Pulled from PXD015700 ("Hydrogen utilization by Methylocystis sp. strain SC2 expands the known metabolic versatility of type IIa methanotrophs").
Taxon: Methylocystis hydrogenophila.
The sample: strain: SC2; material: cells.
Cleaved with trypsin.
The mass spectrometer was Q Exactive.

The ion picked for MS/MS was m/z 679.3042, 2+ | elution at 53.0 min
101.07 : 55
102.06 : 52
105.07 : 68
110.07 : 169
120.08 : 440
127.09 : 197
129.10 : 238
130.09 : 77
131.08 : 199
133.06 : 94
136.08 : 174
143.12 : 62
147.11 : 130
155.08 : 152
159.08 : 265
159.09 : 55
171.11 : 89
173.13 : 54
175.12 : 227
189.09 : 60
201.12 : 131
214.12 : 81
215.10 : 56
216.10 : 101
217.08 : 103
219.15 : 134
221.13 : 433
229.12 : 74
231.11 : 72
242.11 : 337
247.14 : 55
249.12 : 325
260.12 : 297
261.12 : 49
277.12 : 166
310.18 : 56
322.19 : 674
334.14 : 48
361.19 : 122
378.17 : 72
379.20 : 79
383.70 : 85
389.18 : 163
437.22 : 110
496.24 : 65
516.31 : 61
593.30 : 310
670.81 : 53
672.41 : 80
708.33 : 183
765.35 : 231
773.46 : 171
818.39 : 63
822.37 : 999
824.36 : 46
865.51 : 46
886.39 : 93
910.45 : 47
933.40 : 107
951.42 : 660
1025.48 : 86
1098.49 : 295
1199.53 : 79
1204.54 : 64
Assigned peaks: 102.06: immonium E | 120.08: immonium F | 131.08: a2 | 159.08: b2 | 175.12: y1 | 215.10: internal-AE[Methyl] | 221.13: internal-TF-CO | 231.11: internal-TF-H2O | 242.11: b3-H2O | 249.12: internal-TF | 260.12: b3 | 277.12: internal-FE | 322.19: y2 | 334.14: internal-FEG | 378.17: internal-TFE | 389.18: b4-H2O | 593.30: y5 | 708.33: y6 | 765.35: y7 | 822.37: y8 | 933.40: y9-H2O | 951.42: y9 | 1098.49: y10 | 1199.53: y11
Sequence: SATFEGGDGAE[Methyl]FR
Chance of being right: 0.85
Alternative assignments: another sequence or form 0.15
Theoretical neutral mass: 1356.5946 Da | Mass error: -0.6 ppm | Matched intensity: 64% | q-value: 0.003 | Observed mass: 1356.594 Da | Residues whose order the peaks leave open: S1-A2, G9-E11